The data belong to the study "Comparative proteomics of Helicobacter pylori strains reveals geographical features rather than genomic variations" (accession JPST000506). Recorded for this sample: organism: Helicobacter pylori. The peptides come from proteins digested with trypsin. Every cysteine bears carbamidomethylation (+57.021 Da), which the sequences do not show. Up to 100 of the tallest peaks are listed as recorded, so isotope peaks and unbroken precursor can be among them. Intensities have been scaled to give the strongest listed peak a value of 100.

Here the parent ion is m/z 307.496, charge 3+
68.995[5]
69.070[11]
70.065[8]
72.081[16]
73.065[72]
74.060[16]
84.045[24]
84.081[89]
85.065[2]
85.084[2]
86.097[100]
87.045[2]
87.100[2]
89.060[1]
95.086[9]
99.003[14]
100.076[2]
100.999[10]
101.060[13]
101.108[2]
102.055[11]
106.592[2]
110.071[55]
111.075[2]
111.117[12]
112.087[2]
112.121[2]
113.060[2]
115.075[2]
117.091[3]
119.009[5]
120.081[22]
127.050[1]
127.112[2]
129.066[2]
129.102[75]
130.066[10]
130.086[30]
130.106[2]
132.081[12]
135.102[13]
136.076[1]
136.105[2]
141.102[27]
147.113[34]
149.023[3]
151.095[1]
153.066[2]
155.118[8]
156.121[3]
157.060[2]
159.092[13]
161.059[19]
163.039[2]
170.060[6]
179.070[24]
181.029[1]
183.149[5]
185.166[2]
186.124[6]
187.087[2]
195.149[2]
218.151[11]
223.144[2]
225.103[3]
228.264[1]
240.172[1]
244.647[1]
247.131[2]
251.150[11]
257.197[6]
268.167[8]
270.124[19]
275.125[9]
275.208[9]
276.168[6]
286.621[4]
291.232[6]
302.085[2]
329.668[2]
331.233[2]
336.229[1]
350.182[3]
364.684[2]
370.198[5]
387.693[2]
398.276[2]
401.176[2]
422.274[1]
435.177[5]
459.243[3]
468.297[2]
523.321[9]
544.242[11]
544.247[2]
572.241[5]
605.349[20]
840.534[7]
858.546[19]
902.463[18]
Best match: EWHHLAK
Chance of being right: 95%
PTMs: none | Molecular formula: C43H61N13O10 | Theoretical neutral mass: 919.4664 Da | Cleavages seen: 5 of 6 | Precursor neutral mass: 919.466 Da | Order not fixed by the main ion series: E1-W2
Labelled peaks: y1(2+) 74.060 | immonium E-H2O 84.045 | immonium K-NH3 84.081 | immonium K-NH3 13C 85.084 | immonium L/I 86.097 | immonium L/I 13C 87.100 | immonium K 101.108 | a1 102.055 | immonium H 110.071 | immonium H 13C 111.075 | y1-H2O 129.102 | y1-NH3 130.086 | y1-H2O 13C 130.106 | y1 147.113 | immonium W 159.092 | y2 218.151 | b4-H2O(2+) 286.621 | y3 331.233 | b6(2+) 387.693 | b3-H2O 435.177 | y4 468.297 | b4-H2O 572.241 | y5 605.349